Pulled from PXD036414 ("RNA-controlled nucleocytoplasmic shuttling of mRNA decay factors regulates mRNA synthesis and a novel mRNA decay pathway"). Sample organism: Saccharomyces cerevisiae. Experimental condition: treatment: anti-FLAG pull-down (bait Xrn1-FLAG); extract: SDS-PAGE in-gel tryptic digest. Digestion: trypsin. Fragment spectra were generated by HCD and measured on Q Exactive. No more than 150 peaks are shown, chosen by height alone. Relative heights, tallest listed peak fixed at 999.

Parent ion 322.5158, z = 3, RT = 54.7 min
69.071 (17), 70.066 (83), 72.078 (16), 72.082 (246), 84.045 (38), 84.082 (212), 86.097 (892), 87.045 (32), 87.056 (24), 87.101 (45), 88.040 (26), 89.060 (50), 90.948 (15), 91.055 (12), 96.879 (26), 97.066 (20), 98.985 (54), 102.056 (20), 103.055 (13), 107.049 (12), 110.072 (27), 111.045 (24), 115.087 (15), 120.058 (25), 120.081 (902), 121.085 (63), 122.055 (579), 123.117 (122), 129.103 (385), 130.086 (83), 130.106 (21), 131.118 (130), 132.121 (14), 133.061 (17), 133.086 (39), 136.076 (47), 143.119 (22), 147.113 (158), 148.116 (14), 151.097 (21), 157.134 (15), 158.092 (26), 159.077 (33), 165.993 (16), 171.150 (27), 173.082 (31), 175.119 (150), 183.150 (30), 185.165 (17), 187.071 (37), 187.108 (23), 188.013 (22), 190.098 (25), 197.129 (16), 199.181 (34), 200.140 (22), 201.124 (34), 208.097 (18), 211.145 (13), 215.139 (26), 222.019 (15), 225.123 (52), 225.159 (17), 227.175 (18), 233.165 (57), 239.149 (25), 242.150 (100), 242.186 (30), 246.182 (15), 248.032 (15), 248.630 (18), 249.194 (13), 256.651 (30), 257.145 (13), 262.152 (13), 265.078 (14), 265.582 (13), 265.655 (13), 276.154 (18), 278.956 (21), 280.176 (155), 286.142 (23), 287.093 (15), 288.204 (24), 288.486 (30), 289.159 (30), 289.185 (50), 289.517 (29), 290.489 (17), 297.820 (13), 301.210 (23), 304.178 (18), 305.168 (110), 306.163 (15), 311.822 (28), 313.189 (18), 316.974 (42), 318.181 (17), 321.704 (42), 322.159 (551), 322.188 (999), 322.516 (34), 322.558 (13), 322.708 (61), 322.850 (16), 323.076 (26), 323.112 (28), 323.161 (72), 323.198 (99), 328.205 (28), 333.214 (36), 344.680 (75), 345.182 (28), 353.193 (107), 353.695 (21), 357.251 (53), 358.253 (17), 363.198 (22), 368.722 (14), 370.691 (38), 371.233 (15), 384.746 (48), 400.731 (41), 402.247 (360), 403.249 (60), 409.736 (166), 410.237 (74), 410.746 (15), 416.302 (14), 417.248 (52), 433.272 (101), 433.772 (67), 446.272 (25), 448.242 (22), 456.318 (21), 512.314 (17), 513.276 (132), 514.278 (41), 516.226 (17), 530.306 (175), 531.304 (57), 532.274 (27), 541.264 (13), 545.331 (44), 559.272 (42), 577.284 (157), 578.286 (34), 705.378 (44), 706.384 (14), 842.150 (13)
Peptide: FLKEDSVK, probability 99%
Modified residues: none; Theoretical neutral mass: 964.5229 Da; Matched intensity: 38%; Cleavages seen: 7 of 7; Measured neutral mass: 964.526 Da; Order taken from the database: none
Interpreted peaks:
147.113	y1+
246.182	y2+
333.214	y3+
448.242	y4+
577.284	y5+
705.378	y6+
353.193	y6++
409.736	y7++
129.103	y1-H2O+
130.086	y1-NH3+
559.272	y5-H2O+
344.680	y6-NH3++
400.731	y7-H2O++
233.165	a2+
322.516	precursor+++
72.082	V immonium
84.045	E-H2O immonium
84.082	K-NH3 immonium
86.097	L/I immonium
88.040	D immonium
102.056	E immonium
120.081	F immonium
87.101	L/I immonium M+1
121.085	F immonium M+1
130.106	y1-H2O+ M+1
148.116	y1+ M+1
322.850	precursor+++ M+1
345.182	y6-NH3++ M+1
353.695	y6++ M+1
410.237	y7++ M+1
578.286	y5+ M+1
706.384	y6+ M+1